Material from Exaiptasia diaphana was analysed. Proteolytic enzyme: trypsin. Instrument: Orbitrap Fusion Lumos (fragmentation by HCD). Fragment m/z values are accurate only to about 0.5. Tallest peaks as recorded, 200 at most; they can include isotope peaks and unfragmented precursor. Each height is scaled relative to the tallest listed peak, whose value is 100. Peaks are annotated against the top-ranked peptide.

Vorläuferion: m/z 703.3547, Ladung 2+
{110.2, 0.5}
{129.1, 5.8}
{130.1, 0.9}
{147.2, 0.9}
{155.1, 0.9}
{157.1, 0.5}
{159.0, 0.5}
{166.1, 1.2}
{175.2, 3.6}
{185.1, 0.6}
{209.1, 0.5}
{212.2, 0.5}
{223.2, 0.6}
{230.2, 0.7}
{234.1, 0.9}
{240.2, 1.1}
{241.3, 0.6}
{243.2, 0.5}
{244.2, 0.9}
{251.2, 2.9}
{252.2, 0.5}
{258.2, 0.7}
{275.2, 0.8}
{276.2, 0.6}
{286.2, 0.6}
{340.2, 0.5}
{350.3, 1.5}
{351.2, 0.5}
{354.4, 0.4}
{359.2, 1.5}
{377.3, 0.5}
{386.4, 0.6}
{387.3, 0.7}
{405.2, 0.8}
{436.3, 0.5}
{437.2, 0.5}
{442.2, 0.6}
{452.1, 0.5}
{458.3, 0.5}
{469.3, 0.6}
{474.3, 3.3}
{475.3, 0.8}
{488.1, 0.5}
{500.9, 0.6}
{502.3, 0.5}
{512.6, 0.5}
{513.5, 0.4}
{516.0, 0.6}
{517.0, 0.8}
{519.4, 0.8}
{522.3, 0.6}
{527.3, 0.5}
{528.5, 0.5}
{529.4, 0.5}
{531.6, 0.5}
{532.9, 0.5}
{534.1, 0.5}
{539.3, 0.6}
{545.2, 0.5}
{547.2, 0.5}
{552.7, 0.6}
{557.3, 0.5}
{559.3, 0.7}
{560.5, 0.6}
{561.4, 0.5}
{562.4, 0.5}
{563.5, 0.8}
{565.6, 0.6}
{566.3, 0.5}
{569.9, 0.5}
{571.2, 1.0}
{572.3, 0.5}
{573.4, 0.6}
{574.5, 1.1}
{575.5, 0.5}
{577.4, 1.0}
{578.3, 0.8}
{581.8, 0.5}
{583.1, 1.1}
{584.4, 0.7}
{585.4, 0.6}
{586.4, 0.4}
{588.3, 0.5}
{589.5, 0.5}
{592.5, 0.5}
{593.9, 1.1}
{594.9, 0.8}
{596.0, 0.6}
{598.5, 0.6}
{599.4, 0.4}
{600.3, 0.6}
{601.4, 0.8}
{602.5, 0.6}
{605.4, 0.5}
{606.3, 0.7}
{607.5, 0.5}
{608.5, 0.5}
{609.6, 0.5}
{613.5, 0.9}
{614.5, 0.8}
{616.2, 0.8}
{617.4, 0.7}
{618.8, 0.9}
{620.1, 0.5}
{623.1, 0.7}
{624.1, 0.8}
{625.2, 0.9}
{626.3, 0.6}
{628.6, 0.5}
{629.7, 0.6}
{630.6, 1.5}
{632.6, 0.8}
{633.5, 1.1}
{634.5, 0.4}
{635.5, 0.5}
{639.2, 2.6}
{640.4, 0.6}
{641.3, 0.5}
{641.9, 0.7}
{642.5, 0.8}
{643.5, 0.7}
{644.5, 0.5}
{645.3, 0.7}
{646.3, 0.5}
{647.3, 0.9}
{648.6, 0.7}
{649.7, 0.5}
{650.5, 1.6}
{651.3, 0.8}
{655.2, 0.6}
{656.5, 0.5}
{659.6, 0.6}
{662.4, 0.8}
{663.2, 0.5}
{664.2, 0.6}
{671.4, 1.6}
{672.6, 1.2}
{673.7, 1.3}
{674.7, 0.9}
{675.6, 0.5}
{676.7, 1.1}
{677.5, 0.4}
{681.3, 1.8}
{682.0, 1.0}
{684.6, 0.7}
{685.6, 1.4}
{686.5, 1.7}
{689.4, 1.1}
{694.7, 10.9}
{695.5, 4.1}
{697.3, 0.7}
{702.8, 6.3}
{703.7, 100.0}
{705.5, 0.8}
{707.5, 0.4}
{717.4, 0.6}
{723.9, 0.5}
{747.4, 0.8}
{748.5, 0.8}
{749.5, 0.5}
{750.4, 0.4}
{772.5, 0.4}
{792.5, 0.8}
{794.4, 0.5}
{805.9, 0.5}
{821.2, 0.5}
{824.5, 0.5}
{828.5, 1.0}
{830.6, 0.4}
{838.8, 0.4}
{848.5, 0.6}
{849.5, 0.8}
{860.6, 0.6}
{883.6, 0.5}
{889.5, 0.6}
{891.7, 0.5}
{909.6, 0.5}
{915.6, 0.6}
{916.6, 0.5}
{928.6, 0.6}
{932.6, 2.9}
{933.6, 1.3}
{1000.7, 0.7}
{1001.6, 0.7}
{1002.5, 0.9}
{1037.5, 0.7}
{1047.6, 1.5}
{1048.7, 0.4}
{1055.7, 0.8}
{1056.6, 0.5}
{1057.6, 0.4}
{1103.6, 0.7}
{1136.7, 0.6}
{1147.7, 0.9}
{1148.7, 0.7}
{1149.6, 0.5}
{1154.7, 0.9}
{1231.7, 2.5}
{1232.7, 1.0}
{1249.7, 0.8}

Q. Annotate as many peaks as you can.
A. 129.1 a1, 175.2 y1, 244.2 b2, 359.2 b3, 474.3 b4, 475.3 b4 M+1, 588.3 b5, 671.4 y6-18, 689.4 y6, 694.7 prec-18(2+), 889.5 b8, 932.6 y8, 933.6 y8 M+1, 1002.5 b9, 1047.6 y9, 1048.7 y9 M+1, 1103.6 b10, 1231.7 b11, 1232.7 b11 M+1, 1249.7 y11

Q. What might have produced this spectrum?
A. RSDDNEATLTKR
Match confidence: firm

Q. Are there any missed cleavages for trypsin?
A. Yes: after R1 and K11 (2 in all).